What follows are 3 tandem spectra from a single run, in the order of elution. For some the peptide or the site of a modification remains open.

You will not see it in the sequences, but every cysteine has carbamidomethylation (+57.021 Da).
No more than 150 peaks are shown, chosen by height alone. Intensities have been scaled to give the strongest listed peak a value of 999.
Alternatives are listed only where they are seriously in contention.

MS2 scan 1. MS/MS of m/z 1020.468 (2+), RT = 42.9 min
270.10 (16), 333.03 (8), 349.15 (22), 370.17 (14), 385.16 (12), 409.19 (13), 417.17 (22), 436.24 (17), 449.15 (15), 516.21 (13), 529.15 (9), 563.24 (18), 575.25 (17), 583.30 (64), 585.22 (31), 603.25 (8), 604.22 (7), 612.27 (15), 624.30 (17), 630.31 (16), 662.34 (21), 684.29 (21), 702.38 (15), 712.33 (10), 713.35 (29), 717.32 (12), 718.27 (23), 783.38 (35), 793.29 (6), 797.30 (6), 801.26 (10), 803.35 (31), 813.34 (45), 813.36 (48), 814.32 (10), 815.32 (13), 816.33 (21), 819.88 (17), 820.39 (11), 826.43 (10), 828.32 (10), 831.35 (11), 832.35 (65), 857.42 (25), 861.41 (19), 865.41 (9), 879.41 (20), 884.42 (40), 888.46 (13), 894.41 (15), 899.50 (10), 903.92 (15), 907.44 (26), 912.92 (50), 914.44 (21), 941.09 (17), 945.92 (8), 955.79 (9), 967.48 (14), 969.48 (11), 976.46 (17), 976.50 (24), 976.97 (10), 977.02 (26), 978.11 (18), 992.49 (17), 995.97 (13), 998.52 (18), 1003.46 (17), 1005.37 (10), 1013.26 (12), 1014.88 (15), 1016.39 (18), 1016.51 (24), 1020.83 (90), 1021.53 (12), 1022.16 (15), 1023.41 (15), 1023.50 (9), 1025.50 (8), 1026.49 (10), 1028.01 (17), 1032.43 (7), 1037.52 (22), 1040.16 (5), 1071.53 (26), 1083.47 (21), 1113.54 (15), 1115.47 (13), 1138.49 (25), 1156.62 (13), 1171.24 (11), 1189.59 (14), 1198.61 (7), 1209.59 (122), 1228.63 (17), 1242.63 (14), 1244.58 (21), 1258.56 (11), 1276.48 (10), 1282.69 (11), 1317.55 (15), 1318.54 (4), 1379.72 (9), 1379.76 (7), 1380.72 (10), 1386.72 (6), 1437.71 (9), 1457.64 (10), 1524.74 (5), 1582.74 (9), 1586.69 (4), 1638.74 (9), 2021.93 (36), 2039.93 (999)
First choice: NTGEGGSDLPDLTAEFNFR (confidence 90%)
Monoisotopic mass: 2038.9232 Da
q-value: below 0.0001
Observed mass: 2038.921 Da
Fragment annotation:
- b6, 516.21
- y4, 583.30
- b7-H2O, 585.22
- y5, 712.33
- b8, 718.27
- y6, 783.38
- a9, 803.35
- b9-H2O, 813.34
- b9-NH3, 814.32
- y15++, 819.88
- b9, 831.35
- y7, 884.42
- y17-H2O++, 903.92
- y17++, 912.92
- b12-H2O, 1138.49
- y10, 1209.59
- y12, 1437.71
- b15, 1457.64
- y13, 1524.74
- b16-H2O, 1586.69
- y15, 1638.74
- prec, 2039.93

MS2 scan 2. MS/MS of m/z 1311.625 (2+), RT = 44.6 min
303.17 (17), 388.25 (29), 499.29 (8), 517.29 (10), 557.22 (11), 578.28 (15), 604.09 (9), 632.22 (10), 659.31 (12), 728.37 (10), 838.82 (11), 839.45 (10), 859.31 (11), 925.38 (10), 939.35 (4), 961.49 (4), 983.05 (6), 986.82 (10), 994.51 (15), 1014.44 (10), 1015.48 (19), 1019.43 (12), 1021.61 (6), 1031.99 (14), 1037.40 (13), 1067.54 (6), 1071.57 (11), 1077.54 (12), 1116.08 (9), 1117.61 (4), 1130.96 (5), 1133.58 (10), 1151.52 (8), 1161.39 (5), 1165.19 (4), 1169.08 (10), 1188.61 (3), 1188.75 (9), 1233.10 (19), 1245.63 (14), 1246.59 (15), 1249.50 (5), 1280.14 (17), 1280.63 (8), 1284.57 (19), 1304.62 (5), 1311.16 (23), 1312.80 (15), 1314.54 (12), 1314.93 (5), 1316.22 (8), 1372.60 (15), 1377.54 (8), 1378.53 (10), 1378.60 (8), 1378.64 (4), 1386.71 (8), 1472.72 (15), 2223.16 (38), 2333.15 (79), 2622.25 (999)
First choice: ASMPGMM(+15.99)DTVLNLGLNDETVEGLAK (confidence 50%); or ASMPGM(+15.99)MDTVLNLGLNDETVEGLAK (confidence 5%)
The doubt is over which residue is modified.
Observed mass: 2621.235 Da
Fragment annotation under the best match:
- y4, 388.25
- y5-H2O, 499.29
- y5, 517.29
- b6-H2O, 557.22
- y14-NH3++, 728.37
- y9, 961.49
- b10, 1037.40
- y11, 1188.61
- y12, 1245.63
- y22, 2333.15
- prec, 2622.25

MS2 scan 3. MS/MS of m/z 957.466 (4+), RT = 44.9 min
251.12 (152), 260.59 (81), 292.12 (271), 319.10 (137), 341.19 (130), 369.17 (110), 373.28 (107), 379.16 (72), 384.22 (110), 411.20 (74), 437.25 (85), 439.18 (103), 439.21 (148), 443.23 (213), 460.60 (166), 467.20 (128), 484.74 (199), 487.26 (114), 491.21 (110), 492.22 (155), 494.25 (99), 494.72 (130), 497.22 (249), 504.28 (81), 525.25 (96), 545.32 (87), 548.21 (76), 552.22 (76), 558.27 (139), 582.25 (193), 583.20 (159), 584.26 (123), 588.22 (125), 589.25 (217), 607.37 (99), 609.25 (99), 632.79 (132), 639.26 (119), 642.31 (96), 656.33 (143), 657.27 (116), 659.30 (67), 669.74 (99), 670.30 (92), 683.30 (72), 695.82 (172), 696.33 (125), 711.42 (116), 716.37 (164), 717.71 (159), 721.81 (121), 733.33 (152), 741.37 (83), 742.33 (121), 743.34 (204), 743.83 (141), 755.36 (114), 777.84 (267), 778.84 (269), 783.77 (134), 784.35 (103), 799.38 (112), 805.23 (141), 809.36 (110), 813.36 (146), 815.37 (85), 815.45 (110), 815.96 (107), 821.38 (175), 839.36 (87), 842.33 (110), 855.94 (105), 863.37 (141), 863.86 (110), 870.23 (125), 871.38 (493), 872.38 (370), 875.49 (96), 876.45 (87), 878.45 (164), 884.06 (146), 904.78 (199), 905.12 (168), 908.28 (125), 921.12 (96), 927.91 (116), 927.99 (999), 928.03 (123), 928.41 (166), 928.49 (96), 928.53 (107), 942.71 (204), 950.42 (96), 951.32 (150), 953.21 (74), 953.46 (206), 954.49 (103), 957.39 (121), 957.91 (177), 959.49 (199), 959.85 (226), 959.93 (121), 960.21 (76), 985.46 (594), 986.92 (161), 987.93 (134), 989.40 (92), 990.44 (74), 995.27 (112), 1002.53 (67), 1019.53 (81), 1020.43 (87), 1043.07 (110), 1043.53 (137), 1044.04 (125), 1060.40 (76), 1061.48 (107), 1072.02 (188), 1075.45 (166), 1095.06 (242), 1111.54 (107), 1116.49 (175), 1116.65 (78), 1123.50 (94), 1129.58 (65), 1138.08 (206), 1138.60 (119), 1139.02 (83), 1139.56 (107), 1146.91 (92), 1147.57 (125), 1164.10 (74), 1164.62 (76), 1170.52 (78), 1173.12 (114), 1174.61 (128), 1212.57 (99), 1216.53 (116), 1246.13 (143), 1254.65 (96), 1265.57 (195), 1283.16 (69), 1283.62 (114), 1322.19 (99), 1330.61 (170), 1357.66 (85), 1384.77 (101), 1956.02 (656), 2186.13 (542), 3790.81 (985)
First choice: KEEGAGDQGIMFGYASTETPELMPATLQYSHNILK (confidence 90%)
Monoisotopic mass: 3825.8230 Da
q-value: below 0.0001
Observed mass: 3825.835 Da
Fragment annotation:
- b3-H2O, 369.17
- y3, 373.28
- internal QYS, 379.16
- y5-NH3, 607.37
- y6, 711.42
- b14-H2O++, 733.33
- b14++, 742.33
- b15++, 777.84
- b8, 815.37
- b16++, 821.38
- b17-NH3++, 863.37
- b18-NH3++, 927.91
- y16++, 927.99
- b18-NH3++ isotope, 928.41
- y16++ isotope, 928.49
- prec-NH3++++, 953.21
- prec-NH3++++ isotope, 953.46
- b10, 985.46
- b19++, 986.92
- y8, 1002.53
- b11, 1116.49
- y32+++, 1147.57
- y21-NH3++, 1164.10
- y12, 1384.77
- y17, 1956.02
- y19, 2186.13

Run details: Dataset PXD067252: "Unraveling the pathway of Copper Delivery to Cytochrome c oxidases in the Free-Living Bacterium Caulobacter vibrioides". The sample was taken from Caulobacter vibrioides NA1000. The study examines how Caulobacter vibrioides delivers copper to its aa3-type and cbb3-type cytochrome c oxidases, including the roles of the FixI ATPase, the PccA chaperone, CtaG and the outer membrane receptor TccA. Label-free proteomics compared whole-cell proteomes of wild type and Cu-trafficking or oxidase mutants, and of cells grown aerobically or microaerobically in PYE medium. The sample: strain: NA1000; material: whole cells. Protease for the digest: trypsin. The mass spectrometer used for acquisition was timsTOF Pro.